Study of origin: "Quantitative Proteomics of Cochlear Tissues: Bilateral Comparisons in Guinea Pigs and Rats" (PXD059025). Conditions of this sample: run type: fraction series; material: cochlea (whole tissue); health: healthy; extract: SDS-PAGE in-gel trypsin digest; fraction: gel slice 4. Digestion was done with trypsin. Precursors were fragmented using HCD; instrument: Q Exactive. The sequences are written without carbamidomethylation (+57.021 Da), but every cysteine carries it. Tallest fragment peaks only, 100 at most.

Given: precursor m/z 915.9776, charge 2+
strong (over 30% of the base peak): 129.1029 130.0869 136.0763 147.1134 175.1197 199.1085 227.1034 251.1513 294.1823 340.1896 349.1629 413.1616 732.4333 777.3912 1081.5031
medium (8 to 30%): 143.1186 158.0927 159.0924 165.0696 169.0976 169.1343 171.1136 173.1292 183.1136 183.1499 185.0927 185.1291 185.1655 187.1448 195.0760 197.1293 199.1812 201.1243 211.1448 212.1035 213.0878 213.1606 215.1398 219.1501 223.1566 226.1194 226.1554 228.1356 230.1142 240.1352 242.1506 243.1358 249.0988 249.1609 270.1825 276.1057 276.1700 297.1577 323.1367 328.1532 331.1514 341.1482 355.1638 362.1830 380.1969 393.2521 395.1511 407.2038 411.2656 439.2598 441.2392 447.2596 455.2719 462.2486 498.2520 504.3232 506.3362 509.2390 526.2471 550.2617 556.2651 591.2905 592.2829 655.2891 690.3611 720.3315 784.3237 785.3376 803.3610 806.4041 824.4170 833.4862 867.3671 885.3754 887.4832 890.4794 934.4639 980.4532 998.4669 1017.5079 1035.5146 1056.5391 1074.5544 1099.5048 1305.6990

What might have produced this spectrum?
M(ox)QHLEETLTPELVFK
Confidence in the match: firm

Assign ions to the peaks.
m/z 294.1823: y2+
m/z 129.1029: y1-H2O+
m/z 340.1896: PEL internal
m/z 147.1134: y1+
m/z 413.1616: b3+
m/z 732.4333: y6+
m/z 349.1629: b3-CH4SO+
m/z 130.0869: y1-NH3+
m/z 1081.5031: b9-H2O+
m/z 526.2471: b4+
m/z 393.2521: y3+
m/z 1099.5048: b9+
m/z 867.3671: b7-H2O+
m/z 212.1035: b2-CH4SO+
m/z 506.3362: y4+
m/z 439.2598: PELV internal
m/z 362.1830: HLE-H2O internal
m/z 998.4669: b8+
m/z 655.2891: b5+
m/z 498.2520: a4+
m/z 509.2390: HLEE internal
m/z 395.1511: b3-H2O+
m/z 980.4532: b8-H2O+
m/z 885.3754: b7+
m/z 276.1700: y2-H2O+
m/z 591.2905: b5-CH4SO+
m/z 720.3315: b6-CH4SO+
m/z 462.2486: b4-CH4SO+
m/z 328.1532: TPE internal
m/z 550.2617: b9++
m/z 1035.5146: b9-CH4SO+
m/z 276.1057: b2+
m/z 1305.6990: y11+
m/z 441.2392: LTPE internal
m/z 934.4639: b8-CH4SO+
m/z 833.4862: y7+
m/z 380.1969: HLE internal